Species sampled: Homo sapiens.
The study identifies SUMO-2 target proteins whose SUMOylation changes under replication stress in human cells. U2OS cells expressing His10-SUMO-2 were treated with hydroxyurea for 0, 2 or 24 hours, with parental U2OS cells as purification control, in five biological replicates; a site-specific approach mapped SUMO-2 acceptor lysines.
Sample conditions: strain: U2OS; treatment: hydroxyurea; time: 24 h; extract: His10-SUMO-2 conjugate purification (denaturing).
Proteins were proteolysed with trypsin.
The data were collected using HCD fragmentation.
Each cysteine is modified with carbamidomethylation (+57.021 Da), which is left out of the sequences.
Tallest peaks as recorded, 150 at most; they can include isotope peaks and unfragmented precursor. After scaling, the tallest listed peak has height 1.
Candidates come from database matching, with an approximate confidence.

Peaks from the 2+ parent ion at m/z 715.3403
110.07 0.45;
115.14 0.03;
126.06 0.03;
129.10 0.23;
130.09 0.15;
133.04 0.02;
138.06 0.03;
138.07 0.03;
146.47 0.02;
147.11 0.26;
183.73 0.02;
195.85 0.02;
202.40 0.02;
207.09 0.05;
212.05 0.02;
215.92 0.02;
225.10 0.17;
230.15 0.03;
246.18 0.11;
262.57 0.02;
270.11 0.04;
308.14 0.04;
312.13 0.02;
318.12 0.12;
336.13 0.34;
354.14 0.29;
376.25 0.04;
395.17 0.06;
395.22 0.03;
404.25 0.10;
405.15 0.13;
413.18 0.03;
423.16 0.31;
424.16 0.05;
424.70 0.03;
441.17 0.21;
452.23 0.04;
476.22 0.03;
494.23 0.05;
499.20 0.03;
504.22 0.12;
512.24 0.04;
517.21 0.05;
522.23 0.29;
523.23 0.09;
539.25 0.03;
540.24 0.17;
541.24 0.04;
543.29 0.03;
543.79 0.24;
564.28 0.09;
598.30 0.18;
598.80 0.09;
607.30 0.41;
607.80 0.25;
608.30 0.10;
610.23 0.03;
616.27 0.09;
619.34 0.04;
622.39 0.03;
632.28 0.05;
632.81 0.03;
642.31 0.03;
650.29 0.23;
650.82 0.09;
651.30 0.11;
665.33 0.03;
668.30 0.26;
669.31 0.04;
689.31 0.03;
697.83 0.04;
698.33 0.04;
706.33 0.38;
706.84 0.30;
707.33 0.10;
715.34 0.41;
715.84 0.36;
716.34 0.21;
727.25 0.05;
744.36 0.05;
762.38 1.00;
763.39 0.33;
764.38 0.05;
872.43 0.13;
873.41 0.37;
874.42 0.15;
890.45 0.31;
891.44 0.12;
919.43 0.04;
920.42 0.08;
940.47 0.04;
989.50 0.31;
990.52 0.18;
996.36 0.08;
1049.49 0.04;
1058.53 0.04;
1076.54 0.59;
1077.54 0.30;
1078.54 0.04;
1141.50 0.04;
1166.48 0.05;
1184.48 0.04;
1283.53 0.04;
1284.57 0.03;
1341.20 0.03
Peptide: ESHSVQPTCSAVK [secure]
Modifications: only the fixed ones | Monoisotopic mass: 1428.6667 Da | Precursor error: -0.5 ppm | Matched intensity: 80% | Backbone bonds with an ion: 11 of 12 | Source protein: PR domain zinc finger protein 2 (PRDM2, Q13029) | Location: 867-879 | Neutral mass: 1428.666 Da | Residues whose order the peaks leave open: S10-A11
Peak assignments: 110.07 [imm. H] | 129.10 [y1-18] | 130.09 [y1-17] | 133.04 [imm. C(cam)] | 147.11 [y1] | 207.09 [SH-18 internal] | 225.10 [SH internal] | 246.18 [y2] | 312.13 [SHS internal] | 336.13 [b3-18] | 354.14 [b3] | 404.25 [y4] | 413.18 [a4] | 423.16 [b4-18] | 424.16 [b4-18+i] | 424.70 [b8-18(2+)] | 441.17 [b4] | 452.23 [HSVQ internal] | 512.24 [a5] | 517.21 [PTCSA internal] | 522.23 [b5-18] | 523.23 [b5-18+i] | 540.24 [b5] | 541.24 [b5+i] | 564.28 [y5] | 598.30 [y11-18(2+)] | 598.80 [y11-18(2+)+i] | 607.30 [y11(2+)] | 607.80 [y11(2+)+i] | 608.30 [y11(2+)+2i] | 616.27 [PTCSAV internal] | 650.29 [b6-18] | 650.82 [y12(2+)] | 665.33 [y6] | 668.30 [b6] | 706.33 [prec-18(2+)] | 706.84 [prec-18(2+)+i] | 715.34 [prec(2+)] | 715.84 [prec(2+)+i] | 716.34 [prec(2+)+2i] | 762.38 [y7] | 763.39 [y7+i] | 764.38 [y7+2i] | 872.43 [y8-18] | 873.41 [y8-17] | 874.42 [y8-17+i] | 890.45 [y8] | 989.50 [y9] | 1058.53 [y10-18] | 1076.54 [y10] | 1077.54 [y10+i] | 1078.54 [y10+2i] | 1166.48 [b11-18]